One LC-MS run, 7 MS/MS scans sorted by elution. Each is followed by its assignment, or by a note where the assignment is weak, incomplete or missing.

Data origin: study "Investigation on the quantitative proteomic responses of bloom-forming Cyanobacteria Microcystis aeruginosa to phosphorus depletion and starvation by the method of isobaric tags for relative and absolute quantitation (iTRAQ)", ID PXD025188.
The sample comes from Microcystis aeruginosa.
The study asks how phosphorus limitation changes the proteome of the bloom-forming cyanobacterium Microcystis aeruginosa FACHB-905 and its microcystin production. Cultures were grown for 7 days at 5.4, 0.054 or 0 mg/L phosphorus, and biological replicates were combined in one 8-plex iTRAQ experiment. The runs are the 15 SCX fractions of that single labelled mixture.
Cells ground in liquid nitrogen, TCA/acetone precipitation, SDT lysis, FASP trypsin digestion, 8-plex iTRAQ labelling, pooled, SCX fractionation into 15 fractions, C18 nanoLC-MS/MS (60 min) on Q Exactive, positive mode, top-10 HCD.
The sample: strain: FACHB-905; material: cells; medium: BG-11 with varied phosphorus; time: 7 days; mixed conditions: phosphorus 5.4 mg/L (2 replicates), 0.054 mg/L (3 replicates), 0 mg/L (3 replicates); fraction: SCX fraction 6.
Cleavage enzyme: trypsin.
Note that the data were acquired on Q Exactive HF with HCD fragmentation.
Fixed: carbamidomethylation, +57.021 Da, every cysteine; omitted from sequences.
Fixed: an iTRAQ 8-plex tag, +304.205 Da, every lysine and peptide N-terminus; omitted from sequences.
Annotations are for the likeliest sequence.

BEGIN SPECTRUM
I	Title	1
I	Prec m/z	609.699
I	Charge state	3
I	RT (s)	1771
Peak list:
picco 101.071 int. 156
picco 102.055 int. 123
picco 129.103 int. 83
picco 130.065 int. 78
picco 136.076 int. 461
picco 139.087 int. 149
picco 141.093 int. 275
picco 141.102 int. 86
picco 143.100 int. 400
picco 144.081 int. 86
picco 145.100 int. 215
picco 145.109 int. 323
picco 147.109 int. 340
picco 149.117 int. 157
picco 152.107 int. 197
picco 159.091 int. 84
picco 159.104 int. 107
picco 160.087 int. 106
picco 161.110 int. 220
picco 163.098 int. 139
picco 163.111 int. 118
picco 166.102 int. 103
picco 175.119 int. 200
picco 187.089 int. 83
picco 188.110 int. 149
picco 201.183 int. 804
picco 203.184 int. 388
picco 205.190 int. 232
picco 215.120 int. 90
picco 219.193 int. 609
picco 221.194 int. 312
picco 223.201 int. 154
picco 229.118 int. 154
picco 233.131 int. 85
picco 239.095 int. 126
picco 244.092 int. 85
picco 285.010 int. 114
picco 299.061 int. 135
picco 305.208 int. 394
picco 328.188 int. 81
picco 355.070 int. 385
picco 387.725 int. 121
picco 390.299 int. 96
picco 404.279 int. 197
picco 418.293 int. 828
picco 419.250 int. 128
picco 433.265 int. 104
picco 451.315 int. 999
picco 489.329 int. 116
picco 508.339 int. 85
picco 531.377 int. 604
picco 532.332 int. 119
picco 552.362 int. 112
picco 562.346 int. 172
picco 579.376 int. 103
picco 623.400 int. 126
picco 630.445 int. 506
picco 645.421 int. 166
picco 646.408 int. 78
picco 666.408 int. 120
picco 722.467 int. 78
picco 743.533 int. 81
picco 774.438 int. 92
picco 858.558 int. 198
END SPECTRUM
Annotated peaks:
  451.32 y1
  579.38 y2
  666.41 y3
  418.29 b1
  531.38 b2
  630.45 b3
  743.53 b4
  858.56 b5
  562.35 y2-NH3
  390.30 a1
  244.09 int(N(deam)AG)
  328.19 int(VLN(deam))
  101.07 imm(Q)
Rank 1: ILVLN(deam)AGSSSQK isolated at M+1, probability 90%
Modifications: deamidation on N5

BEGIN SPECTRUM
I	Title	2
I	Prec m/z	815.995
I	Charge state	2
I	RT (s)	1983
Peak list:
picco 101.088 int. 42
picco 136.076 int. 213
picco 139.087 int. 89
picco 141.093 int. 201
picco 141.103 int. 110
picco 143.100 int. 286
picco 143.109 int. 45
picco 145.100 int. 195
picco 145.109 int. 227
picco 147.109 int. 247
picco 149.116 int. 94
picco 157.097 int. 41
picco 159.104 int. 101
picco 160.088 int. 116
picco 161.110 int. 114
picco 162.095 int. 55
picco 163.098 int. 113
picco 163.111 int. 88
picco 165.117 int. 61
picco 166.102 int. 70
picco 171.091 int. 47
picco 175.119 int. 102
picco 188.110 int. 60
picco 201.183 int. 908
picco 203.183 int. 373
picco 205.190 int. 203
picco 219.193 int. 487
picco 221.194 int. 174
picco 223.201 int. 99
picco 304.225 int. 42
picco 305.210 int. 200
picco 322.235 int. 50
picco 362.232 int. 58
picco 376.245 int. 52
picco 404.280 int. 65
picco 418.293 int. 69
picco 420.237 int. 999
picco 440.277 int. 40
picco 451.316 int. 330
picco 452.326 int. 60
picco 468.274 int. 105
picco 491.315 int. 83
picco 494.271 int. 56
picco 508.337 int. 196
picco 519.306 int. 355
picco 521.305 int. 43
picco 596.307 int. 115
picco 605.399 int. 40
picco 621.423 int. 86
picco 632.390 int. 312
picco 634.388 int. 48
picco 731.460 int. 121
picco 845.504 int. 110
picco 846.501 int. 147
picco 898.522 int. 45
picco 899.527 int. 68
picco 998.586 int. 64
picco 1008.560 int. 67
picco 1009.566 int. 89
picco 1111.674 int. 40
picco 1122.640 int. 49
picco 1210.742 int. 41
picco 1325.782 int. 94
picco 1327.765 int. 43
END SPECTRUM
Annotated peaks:
  451.32 y1
  508.34 y2
  621.42 y3
  898.52 y5
  420.24 b1
  519.31 b2
  632.39 b3
  731.46 b4
  845.50 b5
  1008.56 b6
  491.32 a2
  136.08 imm(Y)
  305.21 cleaved tag
  846.50 b5 isotope
  899.53 y5 isotope
  1009.57 b6 isotope
Rank 1: DVLVNYLGK isolated at M+2, probability 99%
Modifications: only the fixed ones

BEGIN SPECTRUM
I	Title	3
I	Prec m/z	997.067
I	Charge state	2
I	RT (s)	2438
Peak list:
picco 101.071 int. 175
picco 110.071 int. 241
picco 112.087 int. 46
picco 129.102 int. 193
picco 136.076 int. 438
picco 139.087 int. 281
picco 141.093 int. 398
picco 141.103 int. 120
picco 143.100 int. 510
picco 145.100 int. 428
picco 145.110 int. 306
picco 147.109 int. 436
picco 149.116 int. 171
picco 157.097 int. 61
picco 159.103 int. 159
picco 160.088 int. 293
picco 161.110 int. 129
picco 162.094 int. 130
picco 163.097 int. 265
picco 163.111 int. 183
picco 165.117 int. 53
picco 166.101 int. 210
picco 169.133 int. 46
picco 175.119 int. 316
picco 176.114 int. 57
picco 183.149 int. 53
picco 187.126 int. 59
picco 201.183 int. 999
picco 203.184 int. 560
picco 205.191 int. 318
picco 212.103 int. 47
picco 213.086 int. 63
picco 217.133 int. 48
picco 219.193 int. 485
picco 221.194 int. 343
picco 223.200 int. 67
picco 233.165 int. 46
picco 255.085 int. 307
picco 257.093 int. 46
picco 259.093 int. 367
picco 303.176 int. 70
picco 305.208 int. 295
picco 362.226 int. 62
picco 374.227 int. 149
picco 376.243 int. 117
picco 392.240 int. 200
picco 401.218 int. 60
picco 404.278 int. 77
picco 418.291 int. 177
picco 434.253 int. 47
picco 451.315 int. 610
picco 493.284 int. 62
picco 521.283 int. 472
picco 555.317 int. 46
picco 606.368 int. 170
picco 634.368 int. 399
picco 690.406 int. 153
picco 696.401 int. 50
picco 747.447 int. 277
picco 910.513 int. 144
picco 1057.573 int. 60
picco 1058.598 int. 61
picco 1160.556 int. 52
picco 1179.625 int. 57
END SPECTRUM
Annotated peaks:
  451.32 y1
  392.24 b1
  521.28 b2
  634.37 b3
  747.45 b4
  910.51 b5
  1057.57 b6
  690.41 y3-NH3
  493.28 a2
  606.37 a3
  101.07 imm(Q)
  136.08 imm(Y)
  305.21 cleaved tag
Rank 1: SEIIYFLN(deam)QQK isolated at M+1, probability 45%; alternatively SEIIYFLNQQK isolated at M+2, probability 20%; alternatively SEIIYFLNQ(deam)QK isolated at M+1, probability 10%; alternatively SEIIYFLNQQ(deam)K isolated at M+1, probability 10%
Either deamidation, or the instrument picked a heavier isotope.

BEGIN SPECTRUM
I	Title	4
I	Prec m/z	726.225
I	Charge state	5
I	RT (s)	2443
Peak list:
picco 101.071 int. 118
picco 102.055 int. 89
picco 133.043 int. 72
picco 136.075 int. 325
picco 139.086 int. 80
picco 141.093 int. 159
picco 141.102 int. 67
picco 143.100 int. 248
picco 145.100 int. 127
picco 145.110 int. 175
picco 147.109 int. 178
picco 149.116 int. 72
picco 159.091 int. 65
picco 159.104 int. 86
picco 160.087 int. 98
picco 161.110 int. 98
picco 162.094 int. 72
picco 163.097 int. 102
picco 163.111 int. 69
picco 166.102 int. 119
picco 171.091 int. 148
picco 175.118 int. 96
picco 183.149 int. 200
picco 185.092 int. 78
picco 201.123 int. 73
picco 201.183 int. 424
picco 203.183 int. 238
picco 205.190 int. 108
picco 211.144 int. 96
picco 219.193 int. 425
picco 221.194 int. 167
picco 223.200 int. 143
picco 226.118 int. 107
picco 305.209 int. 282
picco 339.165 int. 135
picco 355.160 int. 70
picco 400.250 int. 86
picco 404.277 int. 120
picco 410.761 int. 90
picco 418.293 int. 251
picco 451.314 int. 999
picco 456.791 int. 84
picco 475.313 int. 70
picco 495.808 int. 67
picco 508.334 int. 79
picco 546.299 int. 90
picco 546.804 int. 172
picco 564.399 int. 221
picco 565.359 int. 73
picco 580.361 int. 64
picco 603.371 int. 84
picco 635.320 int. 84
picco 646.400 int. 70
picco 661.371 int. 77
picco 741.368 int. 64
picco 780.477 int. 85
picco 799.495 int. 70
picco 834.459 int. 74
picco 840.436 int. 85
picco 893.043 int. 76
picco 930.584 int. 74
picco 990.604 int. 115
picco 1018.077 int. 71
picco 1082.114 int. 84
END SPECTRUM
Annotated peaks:
  451.31 y1
  564.40 y2
  780.48 y4
  990.60 y6
  495.81 y6++
  418.29 b1
  475.31 b2
  603.37 b3
  930.58 b6
  799.50 b5-H2O
  1082.11 b17-H2O++
  101.07 imm(Q)
  102.06 imm(E)
  305.21 cleaved tag
Rank 1: LGQLTLIQIDRPLTADQPSATVPLSELK isolated at M+1, probability 85%; alternatively anything else, probability 15%
Modifications: only the fixed ones

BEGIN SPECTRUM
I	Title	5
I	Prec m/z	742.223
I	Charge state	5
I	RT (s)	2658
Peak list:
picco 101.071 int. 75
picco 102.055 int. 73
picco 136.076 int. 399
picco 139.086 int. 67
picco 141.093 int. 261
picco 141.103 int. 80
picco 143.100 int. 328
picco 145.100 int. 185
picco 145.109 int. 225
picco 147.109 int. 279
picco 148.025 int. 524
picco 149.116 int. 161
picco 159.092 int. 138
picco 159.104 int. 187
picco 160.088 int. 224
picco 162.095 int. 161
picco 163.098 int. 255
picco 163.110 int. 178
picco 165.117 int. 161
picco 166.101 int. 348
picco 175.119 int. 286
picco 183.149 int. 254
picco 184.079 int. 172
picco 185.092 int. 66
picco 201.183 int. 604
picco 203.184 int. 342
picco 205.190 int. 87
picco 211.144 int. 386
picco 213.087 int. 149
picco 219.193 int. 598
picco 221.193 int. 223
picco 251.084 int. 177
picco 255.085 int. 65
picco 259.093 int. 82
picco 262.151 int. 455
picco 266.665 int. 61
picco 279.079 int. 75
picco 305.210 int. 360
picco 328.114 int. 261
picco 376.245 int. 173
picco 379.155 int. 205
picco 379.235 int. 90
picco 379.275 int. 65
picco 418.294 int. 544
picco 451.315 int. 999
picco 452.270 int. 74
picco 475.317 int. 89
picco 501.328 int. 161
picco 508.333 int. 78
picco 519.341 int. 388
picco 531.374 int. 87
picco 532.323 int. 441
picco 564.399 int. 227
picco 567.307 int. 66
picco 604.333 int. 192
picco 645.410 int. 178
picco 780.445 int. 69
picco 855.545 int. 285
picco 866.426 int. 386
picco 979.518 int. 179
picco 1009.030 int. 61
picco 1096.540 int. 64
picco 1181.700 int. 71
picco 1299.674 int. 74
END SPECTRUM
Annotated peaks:
  175.12 y1
  532.32 y4
  266.67 y4++
  645.41 y5
  855.55 y7
  418.29 b1
  519.34 b2
  501.33 b2-H2O
  305.21 cleaved tag
Rank 1: ITPPTTGSTITFSDGKPLVPDDPIIPFIR isolated at M+3, probability 60%; alternatively anything else, probability 40%

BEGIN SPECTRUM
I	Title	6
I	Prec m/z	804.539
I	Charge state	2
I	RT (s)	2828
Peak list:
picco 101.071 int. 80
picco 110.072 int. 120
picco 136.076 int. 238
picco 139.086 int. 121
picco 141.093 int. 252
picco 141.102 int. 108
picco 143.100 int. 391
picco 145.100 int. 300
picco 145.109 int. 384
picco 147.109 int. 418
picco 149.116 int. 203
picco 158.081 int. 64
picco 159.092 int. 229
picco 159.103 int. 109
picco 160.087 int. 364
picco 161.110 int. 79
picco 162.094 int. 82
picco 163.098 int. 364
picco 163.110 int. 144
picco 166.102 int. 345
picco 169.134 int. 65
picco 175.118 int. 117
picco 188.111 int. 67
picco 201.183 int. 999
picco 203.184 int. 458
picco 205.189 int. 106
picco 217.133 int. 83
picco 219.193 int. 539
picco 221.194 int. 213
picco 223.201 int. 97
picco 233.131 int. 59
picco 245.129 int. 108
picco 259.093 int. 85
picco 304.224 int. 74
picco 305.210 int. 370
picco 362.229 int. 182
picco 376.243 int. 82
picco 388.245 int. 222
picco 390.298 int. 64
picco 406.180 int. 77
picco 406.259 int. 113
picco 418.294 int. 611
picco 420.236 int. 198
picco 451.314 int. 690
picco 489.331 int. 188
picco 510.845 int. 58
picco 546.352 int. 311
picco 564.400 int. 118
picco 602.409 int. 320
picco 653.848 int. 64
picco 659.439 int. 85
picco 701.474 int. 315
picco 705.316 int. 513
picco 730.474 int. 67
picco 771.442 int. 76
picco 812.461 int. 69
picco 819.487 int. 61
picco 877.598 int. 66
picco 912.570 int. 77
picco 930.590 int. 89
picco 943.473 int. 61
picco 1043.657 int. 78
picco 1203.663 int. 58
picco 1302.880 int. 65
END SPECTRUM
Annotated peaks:
  451.31 y1
  564.40 y2
  877.60 y5
  418.29 b1
  546.35 b2
  659.44 b3
  730.47 b4
  930.59 b6
  912.57 b6-H2O
  390.30 a1
  101.07 imm(Q)
  305.21 cleaved tag
Rank 1: LQLASLLLK isolated at M+1, probability 99%
Modifications: only the fixed ones

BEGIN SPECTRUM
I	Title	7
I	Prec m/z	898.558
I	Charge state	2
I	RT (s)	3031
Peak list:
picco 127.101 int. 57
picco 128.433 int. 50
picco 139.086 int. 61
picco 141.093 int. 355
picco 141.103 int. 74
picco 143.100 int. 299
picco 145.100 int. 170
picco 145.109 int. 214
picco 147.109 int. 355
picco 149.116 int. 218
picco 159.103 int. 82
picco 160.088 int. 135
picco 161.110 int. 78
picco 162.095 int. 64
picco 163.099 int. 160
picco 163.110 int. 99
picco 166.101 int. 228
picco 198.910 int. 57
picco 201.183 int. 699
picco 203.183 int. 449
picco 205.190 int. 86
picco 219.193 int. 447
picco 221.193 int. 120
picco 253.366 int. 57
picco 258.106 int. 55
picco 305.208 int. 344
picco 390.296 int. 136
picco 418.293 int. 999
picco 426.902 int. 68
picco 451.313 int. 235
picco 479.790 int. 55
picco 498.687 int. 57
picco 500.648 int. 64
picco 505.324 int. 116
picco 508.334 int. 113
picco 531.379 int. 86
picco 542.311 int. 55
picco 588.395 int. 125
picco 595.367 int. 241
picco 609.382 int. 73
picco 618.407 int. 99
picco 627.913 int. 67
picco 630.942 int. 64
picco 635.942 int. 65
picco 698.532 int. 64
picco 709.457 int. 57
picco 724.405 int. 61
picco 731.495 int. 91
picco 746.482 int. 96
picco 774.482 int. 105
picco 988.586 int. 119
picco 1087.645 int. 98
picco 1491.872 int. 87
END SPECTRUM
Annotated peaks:
  451.31 y1
  508.33 y2
  595.37 y3
  418.29 b1
  505.32 b2
  618.41 b3
  731.50 b4
  988.59 b6
  390.30 a1
  305.21 cleaved tag
Rank 1: ISLIEQVISGK isolated at M+1, probability 99%
Modifications: only the fixed ones